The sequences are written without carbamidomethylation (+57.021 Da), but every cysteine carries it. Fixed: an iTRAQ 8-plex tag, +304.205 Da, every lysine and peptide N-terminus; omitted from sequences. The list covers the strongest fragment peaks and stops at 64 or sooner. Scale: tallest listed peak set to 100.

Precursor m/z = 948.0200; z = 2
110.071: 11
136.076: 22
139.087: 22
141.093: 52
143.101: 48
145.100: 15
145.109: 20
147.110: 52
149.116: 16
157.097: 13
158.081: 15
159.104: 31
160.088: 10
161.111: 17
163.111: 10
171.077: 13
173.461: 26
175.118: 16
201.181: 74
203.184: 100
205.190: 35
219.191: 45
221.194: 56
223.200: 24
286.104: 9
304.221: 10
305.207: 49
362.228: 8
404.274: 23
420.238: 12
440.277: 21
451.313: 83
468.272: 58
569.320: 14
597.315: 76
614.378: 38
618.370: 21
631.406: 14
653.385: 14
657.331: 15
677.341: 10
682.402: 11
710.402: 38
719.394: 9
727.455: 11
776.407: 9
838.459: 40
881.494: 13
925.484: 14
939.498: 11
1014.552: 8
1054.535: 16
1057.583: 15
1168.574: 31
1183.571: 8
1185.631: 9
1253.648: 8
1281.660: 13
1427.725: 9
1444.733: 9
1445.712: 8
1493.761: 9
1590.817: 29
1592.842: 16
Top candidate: YELQSENLYK (high, 99%)
Formula: C72[13C]14H135N19[15N]2O26
Error: -2.3 ppm
Observed mass: 1894.025 Da
Termini: one end was not made by the enzyme
Order taken from the database: none
Assignments: y1 = 451.313 | b2 = 597.315 | b1 = 468.272 | b4 = 838.459 | b3 = 710.402 | y2 = 614.378 | b7 = 1168.574 | imm(Y) = 136.076 | a1 = 440.277 | b6 = 1054.535 | y6 = 1057.583 | b5 = 925.484 | a2 = 569.320 | b8 = 1281.660 | a3 = 682.402 | y3 = 727.455 | prec-NH3++ = 939.498 | b9 = 1444.733 | y7 = 1185.631 | b9-NH3 = 1427.725

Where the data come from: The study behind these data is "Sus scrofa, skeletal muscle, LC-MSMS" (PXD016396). Source organism: Sus scrofa domesticus. Conditions of this sample: run type: fraction series; strain: Duroc x Landrace x Large White crossbred; material: longissimus dorsi skeletal muscle; multiplexed diets: control (1.31% lysine), lysine deficiency (0.83% lysine), lysine rescue, pooled reference; fraction: 10. Peptides were generated by digestion with trypsin. Instrument: Orbitrap Fusion; fragmentation: HCD.